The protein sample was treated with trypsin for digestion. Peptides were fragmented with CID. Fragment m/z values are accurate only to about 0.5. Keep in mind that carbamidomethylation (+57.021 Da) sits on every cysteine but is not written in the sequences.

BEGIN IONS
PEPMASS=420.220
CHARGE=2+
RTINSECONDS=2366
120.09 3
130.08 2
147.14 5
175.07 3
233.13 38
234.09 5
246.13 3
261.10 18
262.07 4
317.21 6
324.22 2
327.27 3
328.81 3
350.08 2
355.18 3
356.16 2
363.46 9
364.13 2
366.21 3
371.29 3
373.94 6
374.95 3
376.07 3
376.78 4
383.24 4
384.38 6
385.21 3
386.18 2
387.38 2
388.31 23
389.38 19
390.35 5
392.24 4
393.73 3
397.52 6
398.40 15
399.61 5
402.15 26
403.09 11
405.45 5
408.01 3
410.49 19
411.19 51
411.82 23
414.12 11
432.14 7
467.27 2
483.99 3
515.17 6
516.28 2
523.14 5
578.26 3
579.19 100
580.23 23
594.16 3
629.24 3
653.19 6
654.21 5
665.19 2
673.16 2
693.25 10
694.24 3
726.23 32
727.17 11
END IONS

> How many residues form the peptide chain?
A total of 7 residues.

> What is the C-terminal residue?
Residue: lysine (K).

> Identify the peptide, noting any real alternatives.
LFM[Oxidation]DAVK [99%]

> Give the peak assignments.
120.09 imm F, 147.14 y1, 233.13 a2, 246.13 y2, 261.10 b2, 317.21 y3, 363.46 y6++, 411.19 p-H2O++, 414.12 y4-H2O, 432.14 y4, 523.14 b4, 579.19 y5, 580.23 y5 iso1, 594.16 b5, 693.25 b6, 694.24 b6 iso1, 726.23 y6, 727.17 y6 iso1

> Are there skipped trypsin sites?
Missed sites: 0.

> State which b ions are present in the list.
b2, b4, b5 and b6.

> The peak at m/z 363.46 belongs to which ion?
You are looking at y6++ at m/z 363.46, which corresponds to the last 6 residues (FMDAVK), charge 2+.

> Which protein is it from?
1-deoxy-D-xylulose 5-phosphate reductoisomerase (dxr, Q8X8Y1), residues 134 to 140.